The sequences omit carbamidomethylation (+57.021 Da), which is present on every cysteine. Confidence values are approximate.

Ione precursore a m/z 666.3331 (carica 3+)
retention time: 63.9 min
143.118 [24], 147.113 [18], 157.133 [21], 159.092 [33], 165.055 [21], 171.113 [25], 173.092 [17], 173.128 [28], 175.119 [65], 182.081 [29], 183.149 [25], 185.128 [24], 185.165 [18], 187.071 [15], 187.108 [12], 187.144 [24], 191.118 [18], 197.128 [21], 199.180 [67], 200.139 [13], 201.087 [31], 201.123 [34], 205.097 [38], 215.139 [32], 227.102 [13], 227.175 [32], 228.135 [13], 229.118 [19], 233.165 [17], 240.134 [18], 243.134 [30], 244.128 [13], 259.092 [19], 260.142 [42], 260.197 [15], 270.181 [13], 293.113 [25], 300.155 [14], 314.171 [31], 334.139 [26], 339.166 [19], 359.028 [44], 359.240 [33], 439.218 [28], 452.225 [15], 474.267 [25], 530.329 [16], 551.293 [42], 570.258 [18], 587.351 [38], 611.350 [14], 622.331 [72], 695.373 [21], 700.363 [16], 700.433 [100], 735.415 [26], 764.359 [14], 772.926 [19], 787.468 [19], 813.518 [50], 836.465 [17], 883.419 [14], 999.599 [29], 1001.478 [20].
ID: IINSDSIEEIAEIMKQ(+0.98)Y
Match confidence: probable
Modified residues: deamidation on Q16; Molecular formula: C87H141N19O32S; Calculated mass: 1995.9711 Da; Intensity explained: 14%; Protein match: Phosphotransferase enzyme II, A component (VSAL_II0825, B6ES93); Residues: 133-149; Organism: Aliivibrio salmonicida; Observed mass: 1995.977 Da; Stretches of unproven order: N3-E9, A11-I13, K15-Q16
Explained peaks:
y1	182.081
a2	199.180
b2	227.175
y2-H2O	293.113
y3	439.218
y4	570.258
y7	883.419
b9	1001.478

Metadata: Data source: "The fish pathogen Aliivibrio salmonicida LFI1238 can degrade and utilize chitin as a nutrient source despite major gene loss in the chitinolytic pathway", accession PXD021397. This sample is of Aliivibrio salmonicida LFI1238 origin. Conditions of this sample: strain: LFI1238; medium: minimal medium with 1% beta-chitin as sole carbon source; time: mid-exponential phase. Digest: trypsin. For these measurements the instrument was Q Exactive and fragmentation was done by HCD.